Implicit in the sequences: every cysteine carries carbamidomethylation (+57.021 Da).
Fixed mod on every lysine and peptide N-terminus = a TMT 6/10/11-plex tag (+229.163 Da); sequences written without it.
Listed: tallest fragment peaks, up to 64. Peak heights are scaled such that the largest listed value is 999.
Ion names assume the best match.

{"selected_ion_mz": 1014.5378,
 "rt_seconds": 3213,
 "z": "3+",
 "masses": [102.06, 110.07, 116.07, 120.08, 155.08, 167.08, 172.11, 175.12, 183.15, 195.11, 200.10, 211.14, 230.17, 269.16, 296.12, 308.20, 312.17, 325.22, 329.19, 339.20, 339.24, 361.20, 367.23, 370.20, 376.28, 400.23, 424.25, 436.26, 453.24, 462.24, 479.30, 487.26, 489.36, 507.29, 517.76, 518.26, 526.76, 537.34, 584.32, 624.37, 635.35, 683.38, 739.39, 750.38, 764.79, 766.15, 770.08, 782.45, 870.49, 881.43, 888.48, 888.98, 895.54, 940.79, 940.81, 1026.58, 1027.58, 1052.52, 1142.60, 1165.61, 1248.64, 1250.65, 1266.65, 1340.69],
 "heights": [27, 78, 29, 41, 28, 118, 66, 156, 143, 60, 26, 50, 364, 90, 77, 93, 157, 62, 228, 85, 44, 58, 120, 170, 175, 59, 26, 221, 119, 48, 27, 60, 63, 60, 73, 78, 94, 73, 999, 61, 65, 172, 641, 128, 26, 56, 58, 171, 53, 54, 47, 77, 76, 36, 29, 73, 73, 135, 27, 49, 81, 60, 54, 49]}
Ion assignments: 102.06: immonium E, 110.07: immonium H, 155.08: int(PG), 172.11: int(QA-CO), 175.12: y1, 183.15: int(PI-CO), 195.11: int(PP), 200.10: int(QA), 211.14: int(PI), 230.17: cleaved tag, 308.20: int(PPI), 312.17: y3-NH3, 329.19: y3, 339.20: int(PIQ), 339.24: a1, 361.20: b5-H2O 2+, 367.23: b1, 370.20: b5 2+, 400.23: y4, 424.25: b2, 436.26: int(PPIQ), 453.24: b7-H2O 2+, 462.24: b7 2+, 487.26: y5, 507.29: int(PPIQA), 517.76: b8-H2O 2+, 518.26: b8-H2O 2+ M+1, 526.76: b8 2+, 537.34: b3, 584.32: y6, 624.37: b4, 635.35: int(PPIQAQ), 683.38: y7, 739.39: b5, 782.45: y8, 888.48: y17 2+, 888.98: y17 2+ M+1, 895.54: y9, 1026.58: y10, 1027.58: y10 M+1, 1052.52: b8, 1165.61: b9, 1248.64: b10-H2O, 1266.65: b10, 1340.69: y13
Assignment: HGLSDPSEITPPIQAQDMIVVPSAPGR
Match confidence: secure
Formula: C130[13C]4H218N35[15N]O42S | Share of listed intensity explained: 82%

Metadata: The sample was taken from Mus musculus. The sample: strain: C57BL/6 background; material: tibialis anterior muscle; health: mixed: healthy and Duchenne muscular dystrophy models; time: 16 weeks of age; multiplexed genotypes: wild type, mdx, mdx52 (3 mice each); fraction: IEF fraction 53. The protein sample was treated with trypsin for digestion. Precursors were fragmented using HCD; instrument: Q Exactive.